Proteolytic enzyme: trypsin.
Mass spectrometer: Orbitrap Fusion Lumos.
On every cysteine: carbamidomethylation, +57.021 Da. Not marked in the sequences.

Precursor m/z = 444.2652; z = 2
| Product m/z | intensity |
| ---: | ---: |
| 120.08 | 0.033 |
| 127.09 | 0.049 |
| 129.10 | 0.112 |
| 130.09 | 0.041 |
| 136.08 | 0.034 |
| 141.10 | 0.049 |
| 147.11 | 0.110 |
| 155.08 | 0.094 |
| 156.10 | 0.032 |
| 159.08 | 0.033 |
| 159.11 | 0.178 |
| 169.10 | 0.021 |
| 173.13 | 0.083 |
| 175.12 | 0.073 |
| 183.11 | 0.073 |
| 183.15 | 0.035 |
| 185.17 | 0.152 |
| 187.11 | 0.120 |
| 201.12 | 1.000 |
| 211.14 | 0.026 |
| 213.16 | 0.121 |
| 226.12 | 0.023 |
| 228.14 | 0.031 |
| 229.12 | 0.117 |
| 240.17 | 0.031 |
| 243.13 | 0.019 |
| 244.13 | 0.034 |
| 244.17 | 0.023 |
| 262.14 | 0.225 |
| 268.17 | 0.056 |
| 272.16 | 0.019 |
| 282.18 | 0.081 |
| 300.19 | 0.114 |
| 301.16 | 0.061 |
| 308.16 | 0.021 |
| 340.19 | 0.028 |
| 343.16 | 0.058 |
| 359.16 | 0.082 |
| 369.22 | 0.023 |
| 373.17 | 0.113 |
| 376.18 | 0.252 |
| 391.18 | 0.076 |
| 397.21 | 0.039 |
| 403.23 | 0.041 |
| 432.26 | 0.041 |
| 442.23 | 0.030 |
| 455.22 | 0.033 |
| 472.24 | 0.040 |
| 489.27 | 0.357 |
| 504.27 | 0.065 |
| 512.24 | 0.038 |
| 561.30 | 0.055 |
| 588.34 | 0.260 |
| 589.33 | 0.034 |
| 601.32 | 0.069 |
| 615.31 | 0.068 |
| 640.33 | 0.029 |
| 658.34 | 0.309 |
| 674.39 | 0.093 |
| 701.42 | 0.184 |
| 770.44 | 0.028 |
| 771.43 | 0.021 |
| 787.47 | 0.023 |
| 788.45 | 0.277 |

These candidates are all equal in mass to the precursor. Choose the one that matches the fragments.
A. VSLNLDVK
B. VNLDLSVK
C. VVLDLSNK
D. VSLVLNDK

Answer: D

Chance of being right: 99%
Peak annotations:
| m/z | ion |
|---|---|
| 129.10 | y1-H2O |
| 130.09 | y1-NH3 |
| 147.11 | y1 |
| 159.11 | a2 |
| 169.10 | b2-H2O |
| 187.11 | b2 |
| 244.13 | y2-H2O |
| 262.14 | y2 |
| 282.18 | b3-H2O |
| 300.19 | b3 |
| 343.16 | internal-LND |
| 359.16 | y3-NH3 |
| 376.18 | y3 |
| 442.23 | internal-VLND |
| 472.24 | y4-NH3 |
| 489.27 | y4 |
| 588.34 | y5 |
| 701.42 | y6 |
| 770.44 | y7-H2O |
| 771.43 | y7-NH3 |
| 788.45 | y7 |